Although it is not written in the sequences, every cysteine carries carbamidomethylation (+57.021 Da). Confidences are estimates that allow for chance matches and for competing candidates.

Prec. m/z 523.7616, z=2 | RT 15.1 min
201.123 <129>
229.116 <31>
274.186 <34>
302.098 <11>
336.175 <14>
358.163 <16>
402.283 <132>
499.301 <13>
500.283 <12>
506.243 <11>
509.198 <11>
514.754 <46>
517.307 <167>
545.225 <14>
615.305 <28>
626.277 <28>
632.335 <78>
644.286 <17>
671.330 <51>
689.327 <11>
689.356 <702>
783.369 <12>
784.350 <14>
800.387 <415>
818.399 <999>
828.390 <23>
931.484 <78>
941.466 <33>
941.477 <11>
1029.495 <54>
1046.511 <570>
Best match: DIEGDDKVR [confident, 99%]
Calculated monoisotopic mass: 1045.5040 Da
Matched intensity: 92%
Bonds covered: 7 of 8
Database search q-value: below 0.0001
Residues whose order the peaks leave open: V8-R9
Assignments:
m/z 274.186: y2
m/z 402.283: y3
m/z 517.307: y4
m/z 632.335: y5
m/z 689.356: y6
m/z 818.399: y7
m/z 931.484: y8
m/z 229.116: b2
m/z 358.163: b3
m/z 499.301: y4-H2O
m/z 500.283: y4-NH3
m/z 615.305: y5-NH3
m/z 336.175: y6-H2O^2+
m/z 800.387: y7-H2O
m/z 201.123: a2
m/z 514.754: p-H2O^2+
m/z 1046.511: p
m/z 302.098: internal EGD

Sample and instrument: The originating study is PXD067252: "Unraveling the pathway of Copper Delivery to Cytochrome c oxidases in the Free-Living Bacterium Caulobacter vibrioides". The analysed material came from Caulobacter vibrioides NA1000. Sample conditions: strain: NA1000; material: whole cells. Proteolytic enzyme: trypsin. Instrument = timsTOF Pro.